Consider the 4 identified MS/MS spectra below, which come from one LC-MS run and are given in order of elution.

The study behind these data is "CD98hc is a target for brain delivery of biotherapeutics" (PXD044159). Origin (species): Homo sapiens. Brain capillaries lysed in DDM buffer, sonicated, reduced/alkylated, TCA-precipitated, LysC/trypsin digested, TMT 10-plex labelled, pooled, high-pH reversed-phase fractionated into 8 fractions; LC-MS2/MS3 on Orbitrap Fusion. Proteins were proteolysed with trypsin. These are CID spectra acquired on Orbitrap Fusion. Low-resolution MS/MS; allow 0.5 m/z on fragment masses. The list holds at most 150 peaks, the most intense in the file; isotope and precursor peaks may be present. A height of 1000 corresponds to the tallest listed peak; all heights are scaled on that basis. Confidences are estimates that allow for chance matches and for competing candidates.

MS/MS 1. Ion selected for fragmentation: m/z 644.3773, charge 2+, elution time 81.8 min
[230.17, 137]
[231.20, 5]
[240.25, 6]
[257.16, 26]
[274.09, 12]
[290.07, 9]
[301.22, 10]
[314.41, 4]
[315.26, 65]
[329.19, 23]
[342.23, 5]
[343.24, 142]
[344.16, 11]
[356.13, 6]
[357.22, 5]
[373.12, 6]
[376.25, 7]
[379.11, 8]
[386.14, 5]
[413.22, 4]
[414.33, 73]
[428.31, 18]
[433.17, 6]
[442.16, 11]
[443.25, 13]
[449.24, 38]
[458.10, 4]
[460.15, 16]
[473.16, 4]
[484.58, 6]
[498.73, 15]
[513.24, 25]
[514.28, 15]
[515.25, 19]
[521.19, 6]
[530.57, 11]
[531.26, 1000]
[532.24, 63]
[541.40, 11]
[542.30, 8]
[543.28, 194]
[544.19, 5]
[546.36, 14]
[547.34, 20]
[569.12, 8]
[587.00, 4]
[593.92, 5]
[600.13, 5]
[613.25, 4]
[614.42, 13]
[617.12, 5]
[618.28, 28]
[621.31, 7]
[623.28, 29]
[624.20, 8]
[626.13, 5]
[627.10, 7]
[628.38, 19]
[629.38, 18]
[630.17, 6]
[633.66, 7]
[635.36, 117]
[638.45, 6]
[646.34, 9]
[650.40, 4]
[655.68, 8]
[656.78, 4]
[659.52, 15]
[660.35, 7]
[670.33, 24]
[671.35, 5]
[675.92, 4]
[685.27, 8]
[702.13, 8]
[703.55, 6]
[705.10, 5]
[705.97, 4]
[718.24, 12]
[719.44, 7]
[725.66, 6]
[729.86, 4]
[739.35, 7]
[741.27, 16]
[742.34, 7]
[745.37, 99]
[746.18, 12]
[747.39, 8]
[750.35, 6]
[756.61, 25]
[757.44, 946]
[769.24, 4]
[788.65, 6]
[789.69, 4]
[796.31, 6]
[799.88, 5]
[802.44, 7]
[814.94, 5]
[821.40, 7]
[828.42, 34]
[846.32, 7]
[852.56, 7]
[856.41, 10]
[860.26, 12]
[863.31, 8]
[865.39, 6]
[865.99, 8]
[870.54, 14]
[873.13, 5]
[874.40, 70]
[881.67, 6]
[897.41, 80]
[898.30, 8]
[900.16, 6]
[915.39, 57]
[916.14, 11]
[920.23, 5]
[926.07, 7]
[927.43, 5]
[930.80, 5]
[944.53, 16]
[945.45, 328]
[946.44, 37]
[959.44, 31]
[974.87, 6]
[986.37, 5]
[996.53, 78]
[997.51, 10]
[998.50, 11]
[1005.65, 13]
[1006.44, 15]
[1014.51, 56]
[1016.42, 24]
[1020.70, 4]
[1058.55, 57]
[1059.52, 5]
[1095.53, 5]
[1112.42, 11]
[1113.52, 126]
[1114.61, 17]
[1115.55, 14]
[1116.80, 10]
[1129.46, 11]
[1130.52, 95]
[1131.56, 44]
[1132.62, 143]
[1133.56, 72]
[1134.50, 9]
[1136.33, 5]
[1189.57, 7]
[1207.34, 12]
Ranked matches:
1) [TMT6plex]-IAEVDASVVR | 0.98
Formula: C53[13C]4H99N14[15N]O18 | Share of listed intensity explained: 68% | Precursor neutral mass: 1286.740 Da
Assignments: y5 (531.26) | b5 (757.44) | y9 (945.45) | b3 (543.28) | b1 (343.24) | b9 (1113.52) | p-H2O++ (635.36) | y7 (745.37) | b7-H2O (897.41) | b8-H2O (996.53) | b2 (414.33) | y8 (874.40) | a1 (315.26) | y5 iso1 (532.24) | b7 (915.39) | b8 (1014.51) | y9 iso1 (946.44) | b6 (828.42) | y5-H2O (513.24) | b9 iso1 (1114.61) | y7 iso1 (746.18) | b8-H2O iso1 (997.51) | b7-H2O iso1 (898.30) | b3 iso1 (544.19)

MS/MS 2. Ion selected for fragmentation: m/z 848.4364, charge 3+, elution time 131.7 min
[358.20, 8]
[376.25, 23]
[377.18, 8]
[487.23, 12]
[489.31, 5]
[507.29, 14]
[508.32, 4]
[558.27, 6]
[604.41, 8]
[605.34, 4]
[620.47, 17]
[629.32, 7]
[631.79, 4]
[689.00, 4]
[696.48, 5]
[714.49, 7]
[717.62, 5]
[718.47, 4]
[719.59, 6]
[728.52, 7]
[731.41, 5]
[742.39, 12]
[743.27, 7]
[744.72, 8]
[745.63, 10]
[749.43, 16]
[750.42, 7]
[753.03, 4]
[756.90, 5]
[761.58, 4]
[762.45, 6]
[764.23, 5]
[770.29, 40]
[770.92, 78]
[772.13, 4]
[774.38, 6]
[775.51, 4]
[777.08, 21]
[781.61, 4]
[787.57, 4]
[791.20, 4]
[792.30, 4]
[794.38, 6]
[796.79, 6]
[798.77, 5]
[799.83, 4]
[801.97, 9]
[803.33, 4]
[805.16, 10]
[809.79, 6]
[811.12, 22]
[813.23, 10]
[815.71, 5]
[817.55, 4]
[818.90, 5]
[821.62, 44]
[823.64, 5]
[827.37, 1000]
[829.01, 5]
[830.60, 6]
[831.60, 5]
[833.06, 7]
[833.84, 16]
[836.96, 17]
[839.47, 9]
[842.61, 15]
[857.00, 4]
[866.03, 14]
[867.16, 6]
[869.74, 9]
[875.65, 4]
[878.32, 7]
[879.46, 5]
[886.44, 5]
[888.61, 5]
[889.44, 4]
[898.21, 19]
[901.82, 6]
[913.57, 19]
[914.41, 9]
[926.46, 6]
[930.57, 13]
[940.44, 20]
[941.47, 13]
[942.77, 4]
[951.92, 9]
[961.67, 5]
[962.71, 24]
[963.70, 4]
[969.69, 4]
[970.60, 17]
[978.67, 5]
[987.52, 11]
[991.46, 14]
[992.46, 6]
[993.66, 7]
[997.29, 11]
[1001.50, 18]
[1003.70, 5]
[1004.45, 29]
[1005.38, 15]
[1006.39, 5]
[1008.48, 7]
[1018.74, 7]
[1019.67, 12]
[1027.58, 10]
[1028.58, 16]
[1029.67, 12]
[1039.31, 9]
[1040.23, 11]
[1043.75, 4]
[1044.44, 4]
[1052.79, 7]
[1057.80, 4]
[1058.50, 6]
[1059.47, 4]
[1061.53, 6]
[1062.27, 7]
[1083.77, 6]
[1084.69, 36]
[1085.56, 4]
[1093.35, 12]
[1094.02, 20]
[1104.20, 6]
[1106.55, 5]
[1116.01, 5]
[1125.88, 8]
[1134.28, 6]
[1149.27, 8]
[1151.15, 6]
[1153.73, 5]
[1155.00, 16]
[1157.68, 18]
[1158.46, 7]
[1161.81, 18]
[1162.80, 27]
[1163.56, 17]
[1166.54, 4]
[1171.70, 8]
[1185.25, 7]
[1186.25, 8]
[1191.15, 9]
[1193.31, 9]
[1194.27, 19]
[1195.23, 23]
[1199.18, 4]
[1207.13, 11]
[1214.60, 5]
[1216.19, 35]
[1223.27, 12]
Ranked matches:
1) [TMT6plex]-QEAAIM[Oxidation]DYNRDIEEIMK[TMT6plex] | 0.90
Formula: C103[13C]8H181N25[15N]2O36S2 | Share of listed intensity explained: 7% | Precursor neutral mass: 2542.287 Da
Assignments: y10++ (770.29) | b7 (1004.45) | b14++ (962.71) | y1 (376.25) | b11++ (777.08) | y16++ (1094.02) | b7 iso1 (1005.38) | y1 iso1 (377.18)

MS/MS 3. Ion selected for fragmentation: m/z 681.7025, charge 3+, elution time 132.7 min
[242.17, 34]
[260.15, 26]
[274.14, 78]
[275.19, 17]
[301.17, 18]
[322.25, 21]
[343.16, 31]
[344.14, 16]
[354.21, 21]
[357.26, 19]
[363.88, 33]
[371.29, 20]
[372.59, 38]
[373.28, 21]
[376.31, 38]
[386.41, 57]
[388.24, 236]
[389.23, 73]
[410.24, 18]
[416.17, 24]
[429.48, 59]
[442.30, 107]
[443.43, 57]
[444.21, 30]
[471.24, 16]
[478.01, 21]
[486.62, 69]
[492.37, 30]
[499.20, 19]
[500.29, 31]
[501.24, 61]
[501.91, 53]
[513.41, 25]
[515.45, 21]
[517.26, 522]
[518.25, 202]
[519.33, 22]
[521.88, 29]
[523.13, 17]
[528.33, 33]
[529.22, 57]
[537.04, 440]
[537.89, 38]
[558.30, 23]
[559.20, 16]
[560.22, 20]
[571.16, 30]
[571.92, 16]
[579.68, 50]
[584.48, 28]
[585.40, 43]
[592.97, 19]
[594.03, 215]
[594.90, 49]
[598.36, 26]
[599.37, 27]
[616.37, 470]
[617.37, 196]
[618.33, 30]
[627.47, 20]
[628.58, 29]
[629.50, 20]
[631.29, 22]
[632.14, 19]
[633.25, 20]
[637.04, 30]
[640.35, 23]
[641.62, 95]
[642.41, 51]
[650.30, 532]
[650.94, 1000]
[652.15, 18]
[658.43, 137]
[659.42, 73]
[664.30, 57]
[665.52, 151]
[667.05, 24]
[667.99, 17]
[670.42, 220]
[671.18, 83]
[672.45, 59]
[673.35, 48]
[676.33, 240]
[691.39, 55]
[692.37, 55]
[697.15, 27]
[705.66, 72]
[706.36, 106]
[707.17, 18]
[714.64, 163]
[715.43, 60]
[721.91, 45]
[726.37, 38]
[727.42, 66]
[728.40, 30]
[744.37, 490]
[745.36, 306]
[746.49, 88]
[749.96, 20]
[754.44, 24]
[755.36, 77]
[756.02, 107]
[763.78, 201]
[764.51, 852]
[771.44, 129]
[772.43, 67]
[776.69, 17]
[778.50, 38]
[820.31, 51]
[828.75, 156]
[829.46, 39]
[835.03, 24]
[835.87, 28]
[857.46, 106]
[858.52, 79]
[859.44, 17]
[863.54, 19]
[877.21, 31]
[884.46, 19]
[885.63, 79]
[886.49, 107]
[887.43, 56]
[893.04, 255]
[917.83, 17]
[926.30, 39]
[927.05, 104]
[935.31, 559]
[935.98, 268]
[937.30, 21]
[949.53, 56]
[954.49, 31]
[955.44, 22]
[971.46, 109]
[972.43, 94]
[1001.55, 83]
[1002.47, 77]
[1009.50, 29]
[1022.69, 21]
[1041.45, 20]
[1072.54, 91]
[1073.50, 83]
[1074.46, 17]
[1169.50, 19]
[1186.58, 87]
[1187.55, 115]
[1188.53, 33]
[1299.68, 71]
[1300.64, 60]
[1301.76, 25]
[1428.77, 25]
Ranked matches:
1) [TMT6plex]-LVSELDDANLQVENVR | 0.99
Formula: C84[13C]4H148N23[15N]O31 | Share of listed intensity explained: 47% | Precursor neutral mass: 2042.086 Da
Assignments: b15++ (935.31) | b10++ (650.30) | y4 (517.26) | y6 (744.37) | y5 (616.37) | b8++ (537.04) | y6 iso1 (745.36) | y3 (388.24) | b9++ (594.03) | y4 iso1 (518.25) | b12++ (763.78) | y5 iso1 (617.37) | b11++ (714.64) | b13++ (828.75) | b4 (658.43) | b5 (771.44) | y8 (971.46) | b6 (886.49) | b2 (442.30) | y7 (857.46) | b10-H2O++ (641.62) | b8 (1072.54) | b9 (1186.58) | b7 (1001.55) | y2 (274.14) | b4 iso1 (659.42) | y3 iso1 (389.23) | b10 (1299.68) | b5 iso1 (772.43) | b10 iso1 (1300.64) | b6 iso1 (887.43) | y6-H2O (726.37) | b1 (343.16) | y9++ (521.88) | y5-H2O (598.36) | b4-H2O (640.35)

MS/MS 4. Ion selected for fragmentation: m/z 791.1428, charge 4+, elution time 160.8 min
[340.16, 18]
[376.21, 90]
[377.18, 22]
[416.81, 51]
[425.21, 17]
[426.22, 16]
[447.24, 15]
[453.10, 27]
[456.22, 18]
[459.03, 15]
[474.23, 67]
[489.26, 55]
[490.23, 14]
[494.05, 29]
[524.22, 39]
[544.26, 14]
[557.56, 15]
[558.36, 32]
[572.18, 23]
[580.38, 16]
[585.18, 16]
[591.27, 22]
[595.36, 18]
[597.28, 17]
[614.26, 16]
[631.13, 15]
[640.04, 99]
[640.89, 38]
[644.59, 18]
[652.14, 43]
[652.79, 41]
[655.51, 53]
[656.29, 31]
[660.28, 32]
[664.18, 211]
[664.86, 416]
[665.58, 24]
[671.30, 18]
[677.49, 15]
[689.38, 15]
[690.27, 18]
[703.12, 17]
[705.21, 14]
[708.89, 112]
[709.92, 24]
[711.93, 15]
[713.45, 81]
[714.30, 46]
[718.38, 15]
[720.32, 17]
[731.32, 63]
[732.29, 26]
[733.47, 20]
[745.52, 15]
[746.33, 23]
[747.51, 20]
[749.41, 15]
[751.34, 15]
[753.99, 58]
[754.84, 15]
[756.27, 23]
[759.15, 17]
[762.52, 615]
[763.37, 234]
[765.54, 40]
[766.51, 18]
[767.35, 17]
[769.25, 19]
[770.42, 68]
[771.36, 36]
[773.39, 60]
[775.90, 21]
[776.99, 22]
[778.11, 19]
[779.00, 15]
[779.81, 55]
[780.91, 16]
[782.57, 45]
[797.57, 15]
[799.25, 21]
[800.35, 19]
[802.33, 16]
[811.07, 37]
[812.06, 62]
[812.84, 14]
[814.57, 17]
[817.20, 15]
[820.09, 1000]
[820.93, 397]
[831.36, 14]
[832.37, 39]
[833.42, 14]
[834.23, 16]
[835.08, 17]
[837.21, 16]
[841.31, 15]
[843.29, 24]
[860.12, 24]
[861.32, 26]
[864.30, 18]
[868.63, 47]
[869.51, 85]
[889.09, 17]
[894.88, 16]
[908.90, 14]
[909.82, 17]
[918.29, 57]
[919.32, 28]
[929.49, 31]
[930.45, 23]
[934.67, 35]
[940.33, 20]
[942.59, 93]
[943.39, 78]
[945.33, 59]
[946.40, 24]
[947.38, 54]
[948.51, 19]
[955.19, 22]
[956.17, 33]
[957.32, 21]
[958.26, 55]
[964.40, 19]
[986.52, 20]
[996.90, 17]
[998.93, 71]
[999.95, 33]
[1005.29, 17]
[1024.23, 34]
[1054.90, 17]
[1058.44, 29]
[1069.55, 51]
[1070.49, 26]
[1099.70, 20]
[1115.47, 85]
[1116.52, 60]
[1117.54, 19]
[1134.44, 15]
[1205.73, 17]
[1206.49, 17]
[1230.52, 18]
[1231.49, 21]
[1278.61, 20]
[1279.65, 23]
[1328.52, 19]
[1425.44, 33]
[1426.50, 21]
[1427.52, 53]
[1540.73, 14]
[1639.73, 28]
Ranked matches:
1) [TMT6plex]-LLSQEEGEYFNVPVPPEGSEANEELR | 0.99
Formula: C136[13C]4H214N33[15N]O49 | Share of listed intensity explained: 35% | Precursor neutral mass: 3160.542 Da
Assignments: b12++ (820.09) | y14++ (762.52) | y12++ (664.18) | b9++ (640.04) | y17++ (942.59) | b8 or y10-H2O (1115.47) | y6-H2O or b10++ (713.45) | y6 (731.32) | y15++ (812.06) | y8 (947.38) | y18++ (1024.23) | y5 (660.28) | y6 iso1 (732.29) | b9 (1278.61) | y8 iso1 (948.51)